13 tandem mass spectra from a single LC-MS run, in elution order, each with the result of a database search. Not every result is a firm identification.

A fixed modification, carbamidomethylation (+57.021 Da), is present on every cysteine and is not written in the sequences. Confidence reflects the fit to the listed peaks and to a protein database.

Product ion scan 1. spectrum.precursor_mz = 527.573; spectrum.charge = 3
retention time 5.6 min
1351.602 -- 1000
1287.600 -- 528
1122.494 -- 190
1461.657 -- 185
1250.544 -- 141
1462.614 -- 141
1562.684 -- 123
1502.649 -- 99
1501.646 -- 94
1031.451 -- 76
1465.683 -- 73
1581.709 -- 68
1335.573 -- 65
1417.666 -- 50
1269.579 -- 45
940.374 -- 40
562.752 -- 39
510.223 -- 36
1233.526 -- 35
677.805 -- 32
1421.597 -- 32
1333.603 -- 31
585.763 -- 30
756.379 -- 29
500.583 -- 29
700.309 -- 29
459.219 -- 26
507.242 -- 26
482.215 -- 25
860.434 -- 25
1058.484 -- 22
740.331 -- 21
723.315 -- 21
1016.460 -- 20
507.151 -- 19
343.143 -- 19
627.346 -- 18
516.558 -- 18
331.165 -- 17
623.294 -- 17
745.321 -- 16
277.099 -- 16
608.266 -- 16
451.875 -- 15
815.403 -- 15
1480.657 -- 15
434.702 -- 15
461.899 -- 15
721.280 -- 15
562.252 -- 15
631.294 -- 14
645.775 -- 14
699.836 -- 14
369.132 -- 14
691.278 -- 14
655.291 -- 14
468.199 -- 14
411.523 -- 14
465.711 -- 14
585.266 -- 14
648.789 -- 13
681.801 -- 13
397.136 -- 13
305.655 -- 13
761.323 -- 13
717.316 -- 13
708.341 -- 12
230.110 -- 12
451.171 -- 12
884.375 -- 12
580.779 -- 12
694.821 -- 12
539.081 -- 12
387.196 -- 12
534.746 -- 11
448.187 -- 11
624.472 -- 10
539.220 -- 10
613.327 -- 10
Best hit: TQTQM[Oxidation]DSEQRGQR (prob. 0.90)
Mods: oxidation on M5
Monoisotopic mass: 1579.7009 Da
Matched peaks:
230.110	b(2)
331.165	b(3)
459.219	b(4)
721.280	b(6)
740.331	y(12)^2
756.379	y(6)-NH3
860.434	y(7)
1122.494	y(9)
1233.526	y(10)-NH3
1250.544	y(10)
1287.600	y(11)-CH4SO
1333.603	y(11)-H2O
1351.602	y(11)
1461.657	y(12)-H2O
1462.614	y(12)-NH3

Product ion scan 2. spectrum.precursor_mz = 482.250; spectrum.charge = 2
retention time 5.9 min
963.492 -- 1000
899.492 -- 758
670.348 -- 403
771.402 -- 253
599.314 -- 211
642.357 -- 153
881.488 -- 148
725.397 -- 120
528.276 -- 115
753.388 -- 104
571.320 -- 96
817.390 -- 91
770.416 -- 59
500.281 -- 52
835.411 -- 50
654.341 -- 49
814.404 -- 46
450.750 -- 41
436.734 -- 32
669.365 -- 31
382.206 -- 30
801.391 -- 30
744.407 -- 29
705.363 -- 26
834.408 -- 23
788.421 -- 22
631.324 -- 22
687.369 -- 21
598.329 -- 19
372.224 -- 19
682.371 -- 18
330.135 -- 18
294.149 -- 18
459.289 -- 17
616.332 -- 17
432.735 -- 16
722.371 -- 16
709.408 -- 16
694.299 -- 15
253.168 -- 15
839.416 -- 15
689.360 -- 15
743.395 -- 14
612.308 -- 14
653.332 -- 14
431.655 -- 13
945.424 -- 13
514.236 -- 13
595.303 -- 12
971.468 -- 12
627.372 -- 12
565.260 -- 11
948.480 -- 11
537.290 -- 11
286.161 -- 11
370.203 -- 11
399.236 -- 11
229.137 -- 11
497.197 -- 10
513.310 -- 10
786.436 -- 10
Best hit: LREEAAM[Oxidation]K (prob. 0.99)
Mods: oxidation on M7
Monoisotopic mass: 962.4855 Da
Matched peaks:
253.168	b(2)-NH3
294.149	y(2)
372.224	y(4)-CH4SO
382.206	b(3)-NH3
399.236	b(3)
500.281	a(4)
528.276	b(4)
565.260	y(5)
571.320	a(5)
599.314	b(5)
642.357	a(6)
653.332	b(6)-NH3
670.348	b(6)
694.299	y(6)
753.388	b(7)-CH4SO
817.390	b(7)
963.492	precursor

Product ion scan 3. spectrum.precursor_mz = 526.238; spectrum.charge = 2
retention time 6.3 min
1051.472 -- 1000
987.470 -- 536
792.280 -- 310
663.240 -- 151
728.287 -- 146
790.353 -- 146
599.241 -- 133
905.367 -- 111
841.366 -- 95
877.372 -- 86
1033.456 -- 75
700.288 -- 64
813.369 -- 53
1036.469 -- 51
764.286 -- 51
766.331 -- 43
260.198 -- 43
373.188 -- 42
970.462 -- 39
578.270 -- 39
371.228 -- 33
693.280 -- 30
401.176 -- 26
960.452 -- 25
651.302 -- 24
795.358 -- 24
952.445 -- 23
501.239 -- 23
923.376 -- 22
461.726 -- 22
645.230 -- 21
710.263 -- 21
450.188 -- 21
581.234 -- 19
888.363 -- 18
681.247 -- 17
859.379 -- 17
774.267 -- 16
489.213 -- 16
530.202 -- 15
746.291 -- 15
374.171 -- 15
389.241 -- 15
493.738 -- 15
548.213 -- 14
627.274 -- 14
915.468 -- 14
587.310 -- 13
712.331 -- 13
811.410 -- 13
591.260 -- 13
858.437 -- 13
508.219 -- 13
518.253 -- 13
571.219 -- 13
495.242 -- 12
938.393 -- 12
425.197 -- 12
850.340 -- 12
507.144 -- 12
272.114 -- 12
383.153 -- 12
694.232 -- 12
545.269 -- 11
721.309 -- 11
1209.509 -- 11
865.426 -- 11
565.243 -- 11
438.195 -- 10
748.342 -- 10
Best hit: ERDM[Oxidation]DELK (prob. 0.99)
Mods: oxidation on M4
Monoisotopic mass: 1050.4652 Da
Matched peaks:
260.198	y(2)
371.228	y(3)-H2O
373.188	a(3)
389.241	y(3)
401.176	b(3)
461.726	y(7)^2
530.202	b(4)-H2O
548.213	b(4)
599.241	b(5)-CH4SO
645.230	b(5)-H2O
651.302	y(5)
663.240	b(5)
728.287	b(6)-CH4SO
764.286	a(6)
766.331	y(6)
774.267	b(6)-H2O
792.280	b(6)
841.366	b(7)-CH4SO
858.437	y(7)-CH4SO
877.372	a(7)
905.367	b(7)
1051.472	precursor

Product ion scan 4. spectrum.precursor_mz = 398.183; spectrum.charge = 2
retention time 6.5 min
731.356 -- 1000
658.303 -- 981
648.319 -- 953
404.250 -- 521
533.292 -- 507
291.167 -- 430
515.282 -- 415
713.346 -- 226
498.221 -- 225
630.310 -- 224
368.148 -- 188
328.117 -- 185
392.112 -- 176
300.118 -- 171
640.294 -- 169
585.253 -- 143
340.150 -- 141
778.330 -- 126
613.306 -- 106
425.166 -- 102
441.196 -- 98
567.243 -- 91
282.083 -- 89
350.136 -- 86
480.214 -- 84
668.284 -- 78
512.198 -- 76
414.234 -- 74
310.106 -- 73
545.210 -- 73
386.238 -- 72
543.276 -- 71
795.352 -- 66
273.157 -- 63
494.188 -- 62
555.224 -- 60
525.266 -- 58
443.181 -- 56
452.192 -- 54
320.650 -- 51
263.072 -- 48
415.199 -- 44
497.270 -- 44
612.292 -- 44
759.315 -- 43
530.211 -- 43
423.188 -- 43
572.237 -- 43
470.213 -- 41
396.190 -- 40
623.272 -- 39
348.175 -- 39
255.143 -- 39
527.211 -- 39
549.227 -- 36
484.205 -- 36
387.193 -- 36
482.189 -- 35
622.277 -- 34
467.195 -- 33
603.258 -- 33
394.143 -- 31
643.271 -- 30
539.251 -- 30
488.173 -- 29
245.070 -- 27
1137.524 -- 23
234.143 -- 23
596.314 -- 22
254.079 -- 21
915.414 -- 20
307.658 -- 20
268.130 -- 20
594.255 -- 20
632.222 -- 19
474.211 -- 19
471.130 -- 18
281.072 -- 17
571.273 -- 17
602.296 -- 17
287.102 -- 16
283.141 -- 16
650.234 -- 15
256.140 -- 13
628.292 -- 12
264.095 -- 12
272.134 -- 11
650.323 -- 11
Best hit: M[Oxidation]DELGSK (prob. 0.99)
Mods: oxidation on M1
Monoisotopic mass: 794.3480 Da
Matched peaks:
234.143	y(2)
263.072	b(2)
273.157	y(3)-H2O
291.167	y(3)
386.238	y(4)-H2O
392.112	b(3)
404.250	y(4)
441.196	b(4)-CH4SO
498.221	b(5)-CH4SO
515.282	y(5)-H2O
533.292	y(5)
585.253	b(6)-CH4SO
630.310	y(6)-H2O
648.319	y(6)
795.352	precursor

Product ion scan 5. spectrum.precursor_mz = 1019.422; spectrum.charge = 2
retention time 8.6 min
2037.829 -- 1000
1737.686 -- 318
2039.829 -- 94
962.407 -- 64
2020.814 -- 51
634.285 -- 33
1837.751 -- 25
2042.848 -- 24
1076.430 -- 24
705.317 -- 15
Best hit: NSVPTSQCSDPCAPNEM[Oxidation]K (prob. 0.60); else something unlisted (prob. 0.40)
Matched peaks:
634.285	y(5)
705.317	y(6)
962.407	y(8)
1076.430	b(10)
1737.686	y(15)
2037.829	precursor

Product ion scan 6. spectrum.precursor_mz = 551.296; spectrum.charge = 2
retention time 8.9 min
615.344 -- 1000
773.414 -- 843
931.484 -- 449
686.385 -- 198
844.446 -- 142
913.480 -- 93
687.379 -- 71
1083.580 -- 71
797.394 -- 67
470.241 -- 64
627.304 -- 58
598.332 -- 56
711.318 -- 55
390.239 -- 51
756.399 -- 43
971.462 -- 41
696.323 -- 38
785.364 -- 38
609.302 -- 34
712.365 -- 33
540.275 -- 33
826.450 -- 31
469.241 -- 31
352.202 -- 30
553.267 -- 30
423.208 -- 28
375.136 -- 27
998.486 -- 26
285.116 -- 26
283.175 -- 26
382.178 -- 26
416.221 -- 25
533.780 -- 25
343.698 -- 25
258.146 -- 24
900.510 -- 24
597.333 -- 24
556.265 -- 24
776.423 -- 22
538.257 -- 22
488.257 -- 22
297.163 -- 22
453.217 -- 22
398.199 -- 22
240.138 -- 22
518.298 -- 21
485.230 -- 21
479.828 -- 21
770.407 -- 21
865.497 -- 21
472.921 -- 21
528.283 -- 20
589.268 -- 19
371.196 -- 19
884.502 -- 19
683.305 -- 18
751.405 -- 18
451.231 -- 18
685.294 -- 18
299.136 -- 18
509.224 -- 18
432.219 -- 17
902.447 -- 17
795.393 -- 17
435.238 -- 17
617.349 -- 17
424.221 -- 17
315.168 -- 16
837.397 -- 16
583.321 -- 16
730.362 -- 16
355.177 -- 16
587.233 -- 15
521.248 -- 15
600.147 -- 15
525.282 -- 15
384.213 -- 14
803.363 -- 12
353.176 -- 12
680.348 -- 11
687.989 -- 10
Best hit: GLSASAPQTAAK (prob. 0.99)
Mods: none
Monoisotopic mass: 1100.5826 Da
Matched peaks:
240.138	b(3)-H2O
258.146	b(3)
343.698	y(7)^2
390.239	y(4)
398.199	b(5)-H2O
416.221	b(5)
469.241	b(6)-H2O
518.298	y(5)
597.333	y(6)-H2O
615.344	y(6)
686.385	y(7)
712.365	b(8)
756.399	y(8)-NH3
773.414	y(8)
795.393	b(9)-H2O
826.450	y(9)-H2O
844.446	y(9)
913.480	y(10)-H2O
931.484	y(10)

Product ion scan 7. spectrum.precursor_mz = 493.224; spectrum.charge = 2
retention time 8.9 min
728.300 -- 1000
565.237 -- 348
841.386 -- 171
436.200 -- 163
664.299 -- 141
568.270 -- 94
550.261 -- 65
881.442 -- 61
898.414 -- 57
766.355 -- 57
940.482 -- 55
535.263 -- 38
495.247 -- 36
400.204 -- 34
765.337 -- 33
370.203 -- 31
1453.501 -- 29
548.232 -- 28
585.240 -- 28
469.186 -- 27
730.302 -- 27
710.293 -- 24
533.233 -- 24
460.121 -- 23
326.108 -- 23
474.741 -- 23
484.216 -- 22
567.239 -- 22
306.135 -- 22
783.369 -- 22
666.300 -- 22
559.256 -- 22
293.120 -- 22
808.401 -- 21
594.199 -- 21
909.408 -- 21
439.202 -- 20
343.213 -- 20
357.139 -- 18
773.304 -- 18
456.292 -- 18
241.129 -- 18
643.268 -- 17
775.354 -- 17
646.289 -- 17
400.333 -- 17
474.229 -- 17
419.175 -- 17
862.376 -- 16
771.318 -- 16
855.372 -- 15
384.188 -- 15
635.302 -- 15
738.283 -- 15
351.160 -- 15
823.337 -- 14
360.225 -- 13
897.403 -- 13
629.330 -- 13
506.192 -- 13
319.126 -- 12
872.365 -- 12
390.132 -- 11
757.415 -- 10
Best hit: SGIYETRC (prob. 0.99)
Mods: only the fixed ones
Monoisotopic mass: 984.4335 Da
Matched peaks:
419.175	y(3)-NH3
436.200	y(3)
484.216	precursor-H2O^2
550.261	b(5)
565.237	y(4)
710.293	y(5)-H2O
728.300	y(5)
841.386	y(6)
898.414	y(7)

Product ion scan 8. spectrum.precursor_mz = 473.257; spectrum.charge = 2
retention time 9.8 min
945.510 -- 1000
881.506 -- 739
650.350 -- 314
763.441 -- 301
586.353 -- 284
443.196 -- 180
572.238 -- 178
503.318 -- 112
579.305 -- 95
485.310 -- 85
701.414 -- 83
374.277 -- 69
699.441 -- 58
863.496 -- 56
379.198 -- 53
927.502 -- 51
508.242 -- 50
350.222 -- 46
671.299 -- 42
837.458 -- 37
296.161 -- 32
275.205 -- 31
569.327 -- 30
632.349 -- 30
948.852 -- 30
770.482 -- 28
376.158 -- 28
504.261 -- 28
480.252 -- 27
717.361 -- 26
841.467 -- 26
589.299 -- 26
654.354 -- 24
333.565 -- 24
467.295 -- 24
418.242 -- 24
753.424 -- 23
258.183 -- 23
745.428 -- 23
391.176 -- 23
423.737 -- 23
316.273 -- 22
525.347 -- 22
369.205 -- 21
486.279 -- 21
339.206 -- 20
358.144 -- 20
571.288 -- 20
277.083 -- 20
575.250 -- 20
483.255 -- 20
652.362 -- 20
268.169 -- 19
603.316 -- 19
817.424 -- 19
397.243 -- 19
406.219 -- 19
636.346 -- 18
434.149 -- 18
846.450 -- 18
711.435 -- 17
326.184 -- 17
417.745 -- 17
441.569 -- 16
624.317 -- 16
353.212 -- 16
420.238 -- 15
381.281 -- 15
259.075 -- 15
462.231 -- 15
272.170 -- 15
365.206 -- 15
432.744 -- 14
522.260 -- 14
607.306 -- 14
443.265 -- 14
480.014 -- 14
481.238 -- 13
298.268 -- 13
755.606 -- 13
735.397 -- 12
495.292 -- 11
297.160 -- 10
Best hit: [Gln->pyro-Glu]-QALM[Oxidation]EVKK (prob. 0.99)
Mods: cyclisation to pyroglutamate on the N-terminus and oxidation on M4
Monoisotopic mass: 944.5001 Da
Matched peaks:
258.183	y(2)-NH3
268.169	a(3)
275.205	y(2)
296.161	b(3)
374.277	y(3)
379.198	b(4)-CH4SO
417.745	y(7)^2
443.196	b(4)
485.310	y(4)-H2O
503.318	y(4)
508.242	b(5)-CH4SO
572.238	b(5)
586.353	y(5)-CH4SO
607.306	b(6)-CH4SO
632.349	y(5)-H2O
650.350	y(5)
671.299	b(6)
699.441	y(6)-CH4SO
745.428	y(6)-H2O
763.441	y(6)
770.482	y(7)-CH4SO
945.510	precursor

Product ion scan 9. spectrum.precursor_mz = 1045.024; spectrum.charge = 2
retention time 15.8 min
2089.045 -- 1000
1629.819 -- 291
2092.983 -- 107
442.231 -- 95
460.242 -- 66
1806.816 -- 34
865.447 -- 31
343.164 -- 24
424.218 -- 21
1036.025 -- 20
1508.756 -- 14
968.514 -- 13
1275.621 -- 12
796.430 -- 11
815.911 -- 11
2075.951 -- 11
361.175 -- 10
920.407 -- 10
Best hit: SATTVPSGLGAGEQTQEGLTGK (prob. 0.60); else something unlisted (prob. 0.40)
Matched peaks:
343.164	b(4)-H2O
361.175	b(4)
442.231	b(5)-H2O
460.242	b(5)
796.430	b(9)-H2O
1036.025	precursor-H2O^2
1275.621	y(13)
1629.819	y(17)
2089.045	precursor

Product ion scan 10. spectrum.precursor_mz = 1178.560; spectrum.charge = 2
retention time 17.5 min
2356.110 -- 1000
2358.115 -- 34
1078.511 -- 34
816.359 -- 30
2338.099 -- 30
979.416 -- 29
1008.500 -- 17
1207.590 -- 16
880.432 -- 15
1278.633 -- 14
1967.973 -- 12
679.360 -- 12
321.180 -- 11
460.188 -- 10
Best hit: VCEADAGLYVAQAQNSSGTLSSK (prob. 0.90)
Mods: only the fixed ones
Monoisotopic mass: 2355.1013 Da
Matched peaks:
321.180	y(3)
460.188	b(4)
679.360	y(7)
816.359	b(8)
880.432	y(9)
979.416	b(9)
1008.500	y(10)
1207.590	y(12)
1278.633	y(13)
1967.973	y(20)
2356.110	precursor

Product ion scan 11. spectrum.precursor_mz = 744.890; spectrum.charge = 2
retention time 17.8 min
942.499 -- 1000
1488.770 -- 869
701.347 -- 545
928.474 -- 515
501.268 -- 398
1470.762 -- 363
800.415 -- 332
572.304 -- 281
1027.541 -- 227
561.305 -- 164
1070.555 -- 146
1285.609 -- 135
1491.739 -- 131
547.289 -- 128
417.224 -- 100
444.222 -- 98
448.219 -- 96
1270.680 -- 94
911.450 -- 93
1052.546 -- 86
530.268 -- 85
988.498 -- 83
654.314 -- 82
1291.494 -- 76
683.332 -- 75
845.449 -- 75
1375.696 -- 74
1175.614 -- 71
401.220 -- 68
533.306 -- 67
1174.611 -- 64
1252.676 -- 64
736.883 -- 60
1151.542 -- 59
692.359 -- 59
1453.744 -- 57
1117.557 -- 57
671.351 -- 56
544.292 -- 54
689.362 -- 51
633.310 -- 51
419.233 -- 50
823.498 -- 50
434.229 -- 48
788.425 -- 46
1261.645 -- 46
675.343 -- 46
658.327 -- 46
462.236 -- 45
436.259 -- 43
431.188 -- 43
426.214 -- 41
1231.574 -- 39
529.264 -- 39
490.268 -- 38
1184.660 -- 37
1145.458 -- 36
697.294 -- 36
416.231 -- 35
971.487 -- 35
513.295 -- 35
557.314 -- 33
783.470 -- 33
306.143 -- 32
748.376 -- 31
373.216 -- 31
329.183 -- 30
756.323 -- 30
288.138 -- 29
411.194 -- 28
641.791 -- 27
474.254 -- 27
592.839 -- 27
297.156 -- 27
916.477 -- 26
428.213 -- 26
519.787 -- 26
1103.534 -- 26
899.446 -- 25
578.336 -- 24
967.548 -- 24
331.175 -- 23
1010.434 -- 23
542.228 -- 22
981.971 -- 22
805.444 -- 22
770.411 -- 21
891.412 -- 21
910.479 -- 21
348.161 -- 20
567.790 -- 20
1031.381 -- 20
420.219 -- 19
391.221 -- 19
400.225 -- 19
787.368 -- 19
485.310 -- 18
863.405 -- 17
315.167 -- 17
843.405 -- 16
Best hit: LNSFVQVEAPEQK (prob. 0.99)
Mods: none
Monoisotopic mass: 1487.7620 Da
Matched peaks:
297.156	b(3)-H2O
315.167	b(3)
428.213	QVEA internal
444.222	b(4)-H2O
448.219	NSFV internal
462.236	b(4)
501.268	y(4)
533.306	a(5)
561.305	b(5)
572.304	y(5)
671.351	b(6)-H2O
683.332	y(6)-H2O
689.362	b(6)
701.347	y(6)
788.425	b(7)
800.415	y(7)
911.450	y(8)-NH3
928.474	y(8)
971.487	b(9)-NH3
1027.541	y(9)
1174.611	y(10)
1175.614	y(10) M+1
1261.645	y(11)
1375.696	y(12)
1488.770	precursor

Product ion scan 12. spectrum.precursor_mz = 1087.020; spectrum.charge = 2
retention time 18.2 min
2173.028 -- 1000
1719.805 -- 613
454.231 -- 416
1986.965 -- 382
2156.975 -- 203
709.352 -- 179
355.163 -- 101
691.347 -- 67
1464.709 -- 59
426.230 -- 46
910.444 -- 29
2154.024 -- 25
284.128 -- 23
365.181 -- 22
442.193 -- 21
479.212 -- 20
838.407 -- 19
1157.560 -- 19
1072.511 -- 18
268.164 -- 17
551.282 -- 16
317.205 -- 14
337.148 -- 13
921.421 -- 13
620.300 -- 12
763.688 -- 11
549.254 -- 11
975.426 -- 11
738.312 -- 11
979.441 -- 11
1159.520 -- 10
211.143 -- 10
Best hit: DAPAVPSAPPSYEEATSGEGLK (prob. 0.90)
Mods: none
Monoisotopic mass: 2172.0223 Da
Matched peaks:
268.164	PAV internal
284.128	b(3)
337.148	b(4)-H2O
355.163	b(4)
454.231	b(5)
551.282	b(6)
620.300	b(7)-H2O
691.347	b(8)-H2O
709.352	b(8)
1464.709	y(14)
1719.805	y(17)
1986.965	y(20)
2173.028	precursor

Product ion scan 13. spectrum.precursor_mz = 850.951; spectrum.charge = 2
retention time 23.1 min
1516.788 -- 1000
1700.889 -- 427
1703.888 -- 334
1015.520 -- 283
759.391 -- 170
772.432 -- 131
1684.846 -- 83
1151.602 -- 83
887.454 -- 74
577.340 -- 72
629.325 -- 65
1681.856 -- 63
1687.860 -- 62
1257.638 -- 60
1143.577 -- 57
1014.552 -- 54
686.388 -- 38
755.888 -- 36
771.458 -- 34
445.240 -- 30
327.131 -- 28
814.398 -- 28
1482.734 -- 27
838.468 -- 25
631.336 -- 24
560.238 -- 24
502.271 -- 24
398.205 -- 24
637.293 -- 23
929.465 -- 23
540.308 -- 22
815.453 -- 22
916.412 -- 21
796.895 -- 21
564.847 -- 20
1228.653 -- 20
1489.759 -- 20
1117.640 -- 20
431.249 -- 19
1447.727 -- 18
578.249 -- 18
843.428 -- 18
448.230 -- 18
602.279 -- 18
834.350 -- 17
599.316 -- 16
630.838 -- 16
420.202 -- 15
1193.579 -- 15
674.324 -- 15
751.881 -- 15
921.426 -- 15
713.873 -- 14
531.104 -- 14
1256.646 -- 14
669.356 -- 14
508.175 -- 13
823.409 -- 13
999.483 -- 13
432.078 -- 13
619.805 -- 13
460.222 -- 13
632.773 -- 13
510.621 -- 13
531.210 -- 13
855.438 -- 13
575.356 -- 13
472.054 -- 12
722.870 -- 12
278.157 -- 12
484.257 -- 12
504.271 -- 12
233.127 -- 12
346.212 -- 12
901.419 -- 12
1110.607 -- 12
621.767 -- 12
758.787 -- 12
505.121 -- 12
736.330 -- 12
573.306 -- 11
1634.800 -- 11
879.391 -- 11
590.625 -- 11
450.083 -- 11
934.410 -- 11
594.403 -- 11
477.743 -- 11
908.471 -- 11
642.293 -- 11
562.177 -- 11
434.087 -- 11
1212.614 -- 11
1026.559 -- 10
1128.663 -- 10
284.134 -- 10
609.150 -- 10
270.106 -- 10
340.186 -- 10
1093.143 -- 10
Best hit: ALPYLQQDPVSGLSGR (prob. 0.90)
Mods: none
Monoisotopic mass: 1699.8893 Da
Matched peaks:
445.240	b(4)
540.308	b(5)-H2O
669.356	b(6)-NH3
686.388	b(6)
772.432	y(8)
887.454	y(9)
929.465	b(8)
1015.520	y(10)
1143.577	y(11)
1212.614	b(11)
1256.646	y(12)
1516.788	y(14)
1700.889	precursor

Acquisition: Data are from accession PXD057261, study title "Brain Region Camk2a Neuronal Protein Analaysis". Species of origin: Mus musculus. Camk2a+ excitatory neurons in mice were labelled in vivo with a cell-type-specific BONCAT tool (mutant PheRS expressed under Camk2a-Cre), brain regions were dissected, and labelled nascent proteins were enriched and analysed by LC-MS. These runs compare cortex from a BONCAT transgenic mouse with a wild-type background control to identify labelled neuronal proteins. Protease used: trypsin. The mass spectrometer used for acquisition was timsTOF Pro.